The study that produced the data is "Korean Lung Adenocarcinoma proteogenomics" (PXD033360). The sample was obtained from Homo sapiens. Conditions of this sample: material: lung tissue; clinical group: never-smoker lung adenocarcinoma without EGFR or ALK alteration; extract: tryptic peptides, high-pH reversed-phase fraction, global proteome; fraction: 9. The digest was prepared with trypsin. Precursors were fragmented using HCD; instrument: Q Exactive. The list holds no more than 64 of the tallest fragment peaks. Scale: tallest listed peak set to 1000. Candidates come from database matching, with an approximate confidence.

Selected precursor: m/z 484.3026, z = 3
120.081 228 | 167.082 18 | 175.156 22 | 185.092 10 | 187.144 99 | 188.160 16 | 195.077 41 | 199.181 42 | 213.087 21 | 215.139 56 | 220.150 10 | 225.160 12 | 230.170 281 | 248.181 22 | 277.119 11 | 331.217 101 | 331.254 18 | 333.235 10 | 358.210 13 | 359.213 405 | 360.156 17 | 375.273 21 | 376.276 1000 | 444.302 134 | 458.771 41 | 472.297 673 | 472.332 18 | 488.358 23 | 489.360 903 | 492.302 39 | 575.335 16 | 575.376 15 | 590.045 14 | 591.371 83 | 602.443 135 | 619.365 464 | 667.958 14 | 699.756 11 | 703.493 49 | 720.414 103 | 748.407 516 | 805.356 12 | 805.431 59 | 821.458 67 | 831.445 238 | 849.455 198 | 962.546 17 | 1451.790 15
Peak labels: imm. F 120.081; TL-28 internal 187.144; TL internal 215.139; whole tag 230.170; FE internal 277.119; a1 331.217; b1 359.213; y1 376.276; a2 444.302; b2 472.297; y2-17 472.332; y2 489.360; a3 591.371; y3 602.443; b3 619.365; y4 703.493; a4 720.414; b4 748.407; a5 821.458; b5-18 831.445; b5 849.455; b6 962.546
Peptide: [TMT6plex]-EIFETLIK[TMT6plex] (almost certain)
Mods: a TMT 6/10/11-plex tag on the N-terminus and a TMT 6/10/11-plex tag on K8
Molecular formula: C63[13C]8H117N11[15N]2O18
Precursor error: +0.8 ppm
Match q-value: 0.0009
Organism: Homo sapiens
Neutral mass: 1449.886 Da
Residues the ladder does not order: none